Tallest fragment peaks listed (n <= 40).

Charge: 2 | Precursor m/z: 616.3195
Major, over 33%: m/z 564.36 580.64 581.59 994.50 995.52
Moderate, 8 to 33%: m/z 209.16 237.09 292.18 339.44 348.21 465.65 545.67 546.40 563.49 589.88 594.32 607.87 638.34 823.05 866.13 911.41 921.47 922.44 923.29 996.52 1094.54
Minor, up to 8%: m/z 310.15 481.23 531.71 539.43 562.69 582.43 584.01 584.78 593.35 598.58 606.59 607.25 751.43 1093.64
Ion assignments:
310.15,y2
638.34,y5
751.43,y6
995.52,y8
1094.54,y9
237.09,b2
481.23,b4
594.32,b5
292.18,y2-H2O
209.16,a2
348.21,b3-H2O or b6²⁺
607.25,prec-H2O²⁺
996.52,y8 iso1
Assignment: HVEN(deam)ITQVYK
Est. probability: 98%
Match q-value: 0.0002
Measured neutral mass: 1230.624 Da
Order taken from the database: E3-N4, T6-V8, Y9-K10

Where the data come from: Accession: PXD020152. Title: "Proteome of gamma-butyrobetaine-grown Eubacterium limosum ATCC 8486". The sample was taken from Eubacterium limosum. Conditions of this sample: strain: ATCC 8486; genome: CP019962.1; material: cells; treatment: gamma-butyrobetaine as growth substrate; dose: 50 mM; medium: defined anaerobic low salt medium. The peptides result from digestion with trypsin. The mass spectrometer was Orbitrap Fusion. Fragments were measured at unit resolution, so match them within 0.5 m/z.